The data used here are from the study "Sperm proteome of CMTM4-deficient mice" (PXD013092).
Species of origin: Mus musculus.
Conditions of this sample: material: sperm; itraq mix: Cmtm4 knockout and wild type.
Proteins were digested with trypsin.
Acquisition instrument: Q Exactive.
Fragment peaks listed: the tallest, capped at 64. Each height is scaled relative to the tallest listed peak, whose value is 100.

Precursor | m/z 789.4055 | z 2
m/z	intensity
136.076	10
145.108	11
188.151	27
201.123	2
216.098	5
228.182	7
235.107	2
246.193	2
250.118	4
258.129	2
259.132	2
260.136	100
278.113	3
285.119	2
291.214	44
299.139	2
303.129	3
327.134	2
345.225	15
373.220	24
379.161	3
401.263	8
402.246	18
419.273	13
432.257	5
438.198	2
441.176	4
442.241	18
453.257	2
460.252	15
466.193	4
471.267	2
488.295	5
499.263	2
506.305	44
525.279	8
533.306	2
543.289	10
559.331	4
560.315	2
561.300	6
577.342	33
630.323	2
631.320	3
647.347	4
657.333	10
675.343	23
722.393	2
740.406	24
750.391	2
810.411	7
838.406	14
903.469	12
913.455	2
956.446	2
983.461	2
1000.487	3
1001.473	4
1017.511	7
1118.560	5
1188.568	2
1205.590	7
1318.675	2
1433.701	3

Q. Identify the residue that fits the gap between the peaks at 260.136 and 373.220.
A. The spacing comes out at 113.084. That corresponds to leucine or isoleucine (L/I), residue mass 113.084.

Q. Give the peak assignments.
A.
* 291.214 = y1 +K[+144.1021]
* 419.273 = y2 +Q
* 506.305 = y3 +S
* 577.342 = y4 +A
* 740.406 = y5 +Y
* 903.469 = y6 +Y
* 1017.511 = y7 +N
* 1118.560 = y8 +T
* 1205.590 = y9 +S
* 1318.675 = y10 +I
* 260.136 = b1 +[+144.1021]-D
* 373.220 = b2 +I
* 460.252 = b3 +S
* 561.300 = b4 +T
* 675.343 = b5 +N
* 838.406 = b6 +Y
* 1001.473 = b7 +Y
* 401.263 = y2-H2O
* 402.246 = y2-NH3
* 488.295 = y3-H2O
* 559.331 = y4-H2O
* 560.315 = y4-NH3
* 722.393 = y5-H2O
* 1000.487 = y7-NH3
* 1188.568 = y9-NH3
* 442.241 = b3-H2O
* 543.289 = b4-H2O
* 657.333 = b5-H2O
* 983.461 = b7-H2O
* 345.225 = a2
* 432.257 = a3
* 533.306 = a4
* 647.347 = a5
* 810.411 = a6
* 201.123 = IS internal
* 216.098 = TN internal
* 235.107 = YA internal
* 250.118 = NY-CO internal
* 278.113 = NY internal
* 285.119 = STN-H2O internal
* 299.139 = YY-CO internal
* 303.129 = STN internal
* 327.134 = YY internal
* 379.161 = TNY internal
* 441.176 = NYY internal
* 466.193 = STNY internal
* 136.076 = immonium Y
* 145.108 = intact tag

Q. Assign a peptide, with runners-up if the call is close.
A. [+144.1021]-DISTNYYASQK[+144.1021] - 0.99

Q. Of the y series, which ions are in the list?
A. y1, y2, y3, y4, y5, y6, y7, y8, y9 and y10.

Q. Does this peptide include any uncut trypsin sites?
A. No missed sites.